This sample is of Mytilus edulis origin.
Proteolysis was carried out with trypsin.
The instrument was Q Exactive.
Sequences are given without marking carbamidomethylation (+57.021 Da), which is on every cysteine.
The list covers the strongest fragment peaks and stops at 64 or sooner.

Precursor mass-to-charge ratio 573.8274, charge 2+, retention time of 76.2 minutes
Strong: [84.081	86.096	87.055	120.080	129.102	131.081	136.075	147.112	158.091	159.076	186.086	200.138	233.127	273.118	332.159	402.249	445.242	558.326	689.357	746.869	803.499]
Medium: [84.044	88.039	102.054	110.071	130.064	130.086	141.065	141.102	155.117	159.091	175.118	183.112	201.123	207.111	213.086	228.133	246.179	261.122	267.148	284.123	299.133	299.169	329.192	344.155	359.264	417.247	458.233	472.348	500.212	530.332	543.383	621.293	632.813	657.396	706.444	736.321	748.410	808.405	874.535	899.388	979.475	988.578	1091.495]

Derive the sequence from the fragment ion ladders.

A precursor at m/z 573.8274 with charge 2+ means a neutral mass of 1145.640 Da.

y ladder from the C-terminus, baseline water + proton = 19.018:
y1 147.112: +128.094 = K
y2 246.179: +99.067 = V
y3 359.264: +113.085 = L/I
y4 472.348: +113.084 = L/I
y5 543.383: +71.035 = A
y6 706.444: +163.061 = Y
y7 803.499: +97.055 = P
y8 874.535: +71.036 = A
y9 988.578: +114.043 = N
End of the y ladder to MH+: 158.07 = a gap that fits A + S, or G + T (order open)

b series from the N-terminal end, starting value H+ (1.007):
b2 159.076: +158.069 = a gap that fits A + S, or G + T (order open)
b3 273.118: +114.042 = N
b4 344.155: +71.037 = A

From these steps alone: <gap 158.069>NAPYALLVK. I and L are not distinguished.

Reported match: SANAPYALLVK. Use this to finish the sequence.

158.069 Da is SA, whose residues add up to 158.069.
The peptide's calculated mass is 1145.644 Da.

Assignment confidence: very strong, 99%
Peak identities: y1 at 147.112; y2 at 246.179; y3 at 359.264; y4 at 472.348; y5 at 543.383; y6 at 706.444; y7 at 803.499; y7 2+ at 402.249; y8 at 874.535; y9 at 988.578; b2 at 159.076; b3 at 273.118; b4 at 344.155; y1-H2O at 129.102; y1-NH3 at 130.086; b2-H2O at 141.065; a2 at 131.081; internal-APY at 332.159; internal-PYAL at 445.242; internal-PYALL at 558.326; internal-PYALLV at 657.396; immonium K-NH3 at 84.081; immonium L/I at 86.096; immonium N at 87.055; immonium Y at 136.075